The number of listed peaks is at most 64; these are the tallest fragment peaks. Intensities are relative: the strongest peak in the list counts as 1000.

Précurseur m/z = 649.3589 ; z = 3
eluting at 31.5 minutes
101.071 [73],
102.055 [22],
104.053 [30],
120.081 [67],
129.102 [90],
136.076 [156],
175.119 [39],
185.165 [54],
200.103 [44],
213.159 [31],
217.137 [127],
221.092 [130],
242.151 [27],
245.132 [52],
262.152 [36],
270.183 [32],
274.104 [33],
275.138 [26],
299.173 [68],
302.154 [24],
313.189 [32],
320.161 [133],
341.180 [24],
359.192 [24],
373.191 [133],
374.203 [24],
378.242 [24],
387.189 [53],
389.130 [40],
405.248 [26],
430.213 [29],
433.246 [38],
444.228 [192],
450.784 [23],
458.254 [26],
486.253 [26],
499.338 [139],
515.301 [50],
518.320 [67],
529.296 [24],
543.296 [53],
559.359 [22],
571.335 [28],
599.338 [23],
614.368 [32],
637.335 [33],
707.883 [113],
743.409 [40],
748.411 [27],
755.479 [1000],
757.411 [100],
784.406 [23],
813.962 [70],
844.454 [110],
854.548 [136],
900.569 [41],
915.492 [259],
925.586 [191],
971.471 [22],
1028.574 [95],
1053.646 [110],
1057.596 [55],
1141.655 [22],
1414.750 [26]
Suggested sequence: YGVLVGTDLIATEDPVKR [confident, 99%]
Mods: none; Monoisotopic mass: 1945.0520 Da; Cleavages seen: 12 of 17; Source protein: Orotidine 5'-phosphate decarboxylase (MMP1270, Q6LXS8)
Marked peaks:
915.492  y8
136.076  imm Y
499.338  y4
320.161  b3
221.092  b2
707.883  y13^2
844.454  y7
757.411  y14^2
1028.574  y9
813.962  y15^2
299.173  y5-NH3^2
387.189  internal GTDL
743.409  y6
175.119  y1
433.246  b4
274.104  internal GTD
270.183  internal GVL
614.368  y5
571.335  y10^2
748.411  y14-H2O^2
405.248  a4
1414.750  y13
458.254  y8^2
302.154  b3-H2O
1141.655  y10
102.055  imm E
Likely also present: MLQAVPVIIGTR (2+), giving b2 245.132, b3 373.191, b4 444.228, b5 543.296, y5 559.359, y7 755.479, y8 854.548, y9 925.586, y10 1053.646

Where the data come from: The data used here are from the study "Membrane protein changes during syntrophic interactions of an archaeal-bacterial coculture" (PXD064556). Species listed for the study: Nitratidesulfovibrio vulgaris str. Hildenborough and Methanococcus maripaludis S2. Sample conditions: treatment: monoculture; material: whole cells; medium: CCMA medium, anaerobic, 37 °C; time: stationary phase. The proteins were cleaved with trypsin. Instrument: Orbitrap Exploris 480, HCD.